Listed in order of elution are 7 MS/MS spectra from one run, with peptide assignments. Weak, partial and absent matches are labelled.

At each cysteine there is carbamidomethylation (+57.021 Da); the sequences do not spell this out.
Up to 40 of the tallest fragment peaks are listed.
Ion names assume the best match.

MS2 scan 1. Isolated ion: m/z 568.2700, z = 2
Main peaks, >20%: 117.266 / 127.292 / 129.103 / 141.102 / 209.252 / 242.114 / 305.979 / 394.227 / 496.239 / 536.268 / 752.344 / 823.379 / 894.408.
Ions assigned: 823.38 is y7; 752.34 is y6; 496.24 is y9(2+); 894.41 is y8; 242.11 is b3; 536.27 is y4
Putative IDs: {"SGPAASEHSHR": "90%"}
Elemental formula: C45H70N18O17
Organism: Homo sapiens
Measured neutral mass: 1134.525 Da

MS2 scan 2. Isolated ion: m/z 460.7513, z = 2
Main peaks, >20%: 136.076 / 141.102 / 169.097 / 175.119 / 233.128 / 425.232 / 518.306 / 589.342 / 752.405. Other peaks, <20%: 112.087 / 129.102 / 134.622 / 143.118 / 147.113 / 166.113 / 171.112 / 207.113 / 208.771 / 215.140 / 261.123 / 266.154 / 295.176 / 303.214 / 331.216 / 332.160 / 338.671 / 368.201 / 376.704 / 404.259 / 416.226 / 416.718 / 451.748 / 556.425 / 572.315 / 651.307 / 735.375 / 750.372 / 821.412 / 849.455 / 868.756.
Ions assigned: 752.41 is y6; 589.34 is y5; 425.23 is y7(2+); 141.10 is a2; 233.13 is int(PY-CO); 175.12 is y1; 136.08 is imm Y; 169.10 is b2; 518.31 is y4; 261.12 is int(PY); 849.46 is y7; 376.70 is y6(2+); 332.16 is b3; 735.38 is y6-NH3; 404.26 is y3; 416.72 is y7-NH3(2+); 572.32 is y5-NH3; 295.18 is y5(2+); 303.21 is y2; 416.23 is y7-H2O(2+); 451.75 is p-H2O(2+); 112.09 is imm R-NH3
Putative IDs: {"APYANTKR": "99%"}
Elemental formula: C40H65N13O12
Organism: Homo sapiens
Measured neutral mass: 919.488 Da

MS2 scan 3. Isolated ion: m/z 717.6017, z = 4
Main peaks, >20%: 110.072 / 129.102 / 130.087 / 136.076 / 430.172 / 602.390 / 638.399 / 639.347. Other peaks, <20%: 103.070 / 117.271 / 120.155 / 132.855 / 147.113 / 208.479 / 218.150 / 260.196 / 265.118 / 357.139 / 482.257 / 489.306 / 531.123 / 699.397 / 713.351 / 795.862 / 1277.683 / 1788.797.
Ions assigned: 129.10 is y1-H2O; 110.07 is imm H; 639.35 is y12(2+); 638.40 is y6; 130.09 is y1-NH3; 136.08 is imm Y; 430.17 is b3; 147.11 is y1; 713.35 is p-NH3(4+); 1277.68 is y12; 260.20 is y2; 795.86 is b14(2+); 265.12 is a2
Putative IDs: {"YEHANDDKSSLKSDPEGENIHAGLLK": "60%"}
Measured neutral mass: 2866.378 Da

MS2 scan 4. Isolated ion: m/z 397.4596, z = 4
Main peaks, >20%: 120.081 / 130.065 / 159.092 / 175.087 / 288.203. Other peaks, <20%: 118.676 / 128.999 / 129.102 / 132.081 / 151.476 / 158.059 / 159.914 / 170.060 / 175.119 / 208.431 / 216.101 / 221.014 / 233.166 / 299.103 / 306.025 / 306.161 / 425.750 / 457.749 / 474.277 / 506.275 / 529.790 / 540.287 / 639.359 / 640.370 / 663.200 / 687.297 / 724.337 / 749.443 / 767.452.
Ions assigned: 288.20 is y2; 120.08 is imm F; 159.09 is imm W; 540.29 is y4; 175.12 is y1; 233.17 is a2; 506.28 is y8(2+); 457.75 is y7(2+); 639.36 is y5; 474.28 is y8-CH4SO(2+); 425.75 is y7-CH4SO(2+); 767.45 is y6; 749.44 is y6-H2O
Putative IDs: {"LFWEPM(ox)KVHDIR": "99%"}
Elemental formula: C74H111N19O18S
Measured neutral mass: 1585.809 Da

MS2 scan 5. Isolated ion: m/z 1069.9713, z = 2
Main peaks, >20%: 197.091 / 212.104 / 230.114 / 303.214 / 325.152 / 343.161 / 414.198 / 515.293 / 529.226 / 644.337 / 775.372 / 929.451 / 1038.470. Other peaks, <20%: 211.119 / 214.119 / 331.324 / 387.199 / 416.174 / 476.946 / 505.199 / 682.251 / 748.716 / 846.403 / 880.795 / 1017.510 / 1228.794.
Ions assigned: 515.29 is y4; 303.21 is y2; 230.11 is int(TQ); 529.23 is b5; 343.16 is b3; 325.15 is b3-H2O; 197.09 is b2-H2O; 929.45 is y8-CH4SO; 414.20 is b4; 644.34 is y5; 775.37 is y6; 212.10 is int(TQ-H2O); 505.20 is int(DLM(ox)E); 416.17 is int(TQAD)
Putative IDs: {"(ac)-ATQADLM(ox)ELDM(ox)AMEPDRK": "90%"}
Elemental formula: C86H143N23O34S3
Organism: Homo sapiens
Measured neutral mass: 2137.928 Da

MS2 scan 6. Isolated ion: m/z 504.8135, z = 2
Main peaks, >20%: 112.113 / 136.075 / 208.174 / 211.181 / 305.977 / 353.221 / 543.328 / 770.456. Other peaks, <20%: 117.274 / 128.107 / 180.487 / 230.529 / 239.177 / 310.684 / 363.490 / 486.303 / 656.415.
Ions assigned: 353.22 is b4; 656.42 is y6
Putative IDs: {"VPGVAPTLVR": "60%"}
Measured neutral mass: 1007.612 Da

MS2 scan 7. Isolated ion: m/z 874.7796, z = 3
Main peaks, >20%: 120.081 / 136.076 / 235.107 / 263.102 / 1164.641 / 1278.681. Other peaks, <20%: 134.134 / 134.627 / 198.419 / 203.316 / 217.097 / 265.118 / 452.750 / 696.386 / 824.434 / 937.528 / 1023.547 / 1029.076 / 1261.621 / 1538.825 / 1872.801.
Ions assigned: 120.08 is imm F; 263.10 is b2; 1278.68 is y11; 1164.64 is y10; 235.11 is a2; 136.08 is imm Y; 1538.83 is y13; 824.43 is y6; 696.39 is y12(2+)
Putative IDs: {"FDTDVELTYFLNGGILNYMIRK": "90%"}
Elemental formula: C121H184N28O35S
Organism: Homo sapiens
Measured neutral mass: 2621.317 Da

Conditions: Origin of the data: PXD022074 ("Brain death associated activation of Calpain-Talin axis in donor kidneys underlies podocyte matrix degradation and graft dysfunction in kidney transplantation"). Sampled organism(s): Homo sapiens. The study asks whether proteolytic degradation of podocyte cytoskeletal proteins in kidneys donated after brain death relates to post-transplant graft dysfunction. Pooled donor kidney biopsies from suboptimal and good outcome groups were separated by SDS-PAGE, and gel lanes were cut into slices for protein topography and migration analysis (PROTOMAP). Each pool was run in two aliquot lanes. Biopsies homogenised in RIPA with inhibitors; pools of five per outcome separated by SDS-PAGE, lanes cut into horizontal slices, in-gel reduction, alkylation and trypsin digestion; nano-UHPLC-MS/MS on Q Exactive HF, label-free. Recorded for this sample: run type: fraction series; material: kidney cortex biopsy, pooled; fraction: gel slice 08. Enzyme used for proteolysis: trypsin. Which instrument? Q Exactive HF.